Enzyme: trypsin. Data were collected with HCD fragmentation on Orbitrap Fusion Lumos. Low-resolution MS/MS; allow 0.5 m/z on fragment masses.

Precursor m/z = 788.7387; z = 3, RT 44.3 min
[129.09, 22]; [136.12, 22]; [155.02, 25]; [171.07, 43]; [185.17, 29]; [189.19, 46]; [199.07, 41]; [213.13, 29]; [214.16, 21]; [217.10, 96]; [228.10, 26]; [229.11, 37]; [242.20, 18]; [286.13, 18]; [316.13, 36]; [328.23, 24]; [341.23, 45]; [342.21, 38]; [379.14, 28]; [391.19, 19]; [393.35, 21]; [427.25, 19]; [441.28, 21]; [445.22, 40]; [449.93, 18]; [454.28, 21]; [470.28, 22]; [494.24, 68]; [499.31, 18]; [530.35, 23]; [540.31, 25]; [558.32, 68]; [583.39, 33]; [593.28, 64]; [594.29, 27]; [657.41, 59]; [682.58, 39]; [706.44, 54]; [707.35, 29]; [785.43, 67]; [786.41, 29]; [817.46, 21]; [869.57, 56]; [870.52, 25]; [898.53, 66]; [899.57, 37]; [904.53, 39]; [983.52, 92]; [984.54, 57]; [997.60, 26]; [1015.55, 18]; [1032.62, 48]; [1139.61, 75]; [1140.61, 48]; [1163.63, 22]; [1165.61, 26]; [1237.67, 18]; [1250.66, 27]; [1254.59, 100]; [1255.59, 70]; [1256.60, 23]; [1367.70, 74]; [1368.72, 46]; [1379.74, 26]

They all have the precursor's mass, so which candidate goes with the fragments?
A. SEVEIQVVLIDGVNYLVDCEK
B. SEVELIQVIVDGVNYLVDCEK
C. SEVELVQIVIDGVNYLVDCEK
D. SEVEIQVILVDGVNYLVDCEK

SEVELVQIVIDGVNYLVDCEK, listed as C. Matched fragment ions of the b and y series: 15 for A, 13 for B, 17 for C and 14 for D.

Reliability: 0.99
Ion assignments:
129.09,y1-H2O+
136.12,Y immonium
189.19,a2+
199.07,b2-H2O+
217.10,b2+
316.13,b3+
379.14,y3+
393.35,b7++
427.25,b4-H2O+
445.22,b4+
449.93,b8++
494.24,y4+
499.31,b9++
530.35,a5+
540.31,b5-H2O+
558.32,b5+
593.28,y5+
594.29,y5+ isotope
657.41,b6+
682.58,b13-H2O++
706.44,y6+
707.35,y6+ isotope
785.43,b7+
786.41,b7+ isotope
869.57,y7+
870.52,y7+ isotope
898.53,b8+
899.57,b8+ isotope
983.52,y8+
984.54,y8+ isotope
997.60,b9+
1139.61,y10+
1140.61,y10+ isotope
1254.59,y11+
1255.59,y11+ isotope
1367.70,y12+
1368.72,y12+ isotope